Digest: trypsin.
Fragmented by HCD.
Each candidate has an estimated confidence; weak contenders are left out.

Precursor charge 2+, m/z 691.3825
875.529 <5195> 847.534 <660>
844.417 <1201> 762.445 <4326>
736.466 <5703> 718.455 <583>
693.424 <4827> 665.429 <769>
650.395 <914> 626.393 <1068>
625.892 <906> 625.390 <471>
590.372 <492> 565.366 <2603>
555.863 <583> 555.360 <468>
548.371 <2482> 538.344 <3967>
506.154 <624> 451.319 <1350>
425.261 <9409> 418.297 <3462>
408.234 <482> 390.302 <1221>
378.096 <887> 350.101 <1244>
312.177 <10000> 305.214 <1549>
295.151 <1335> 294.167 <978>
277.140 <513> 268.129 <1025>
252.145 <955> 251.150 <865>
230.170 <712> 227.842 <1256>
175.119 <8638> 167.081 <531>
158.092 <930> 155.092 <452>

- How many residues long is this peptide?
  8 residues in total.

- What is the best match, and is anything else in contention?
    (tmtpro)-LFQC(triox)LLHR 0.90

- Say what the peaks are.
  158.092 = y1-NH3+, 175.119 = y1+, 251.150 = int. LH, 294.167 = y2-H2O+, 295.151 = y2-NH3+, 305.214 = intact tag, 312.177 = y2+, 390.302 = a1+, 408.234 = y3-NH3+, 418.297 = b1+, 425.261 = y3+, 538.344 = y4+, 565.366 = b2+, 665.429 = a3+, 693.424 = b3+, 844.417 = b4+

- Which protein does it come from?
  X-ray repair cross-complementing protein 5 (XRCC5, P13010), residues 490 to 497.

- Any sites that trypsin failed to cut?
  It has none.

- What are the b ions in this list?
  b1, b2, b3 and b4.

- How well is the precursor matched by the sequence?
  With a calculated m/z of 691.3827, the error comes to -0.3 ppm.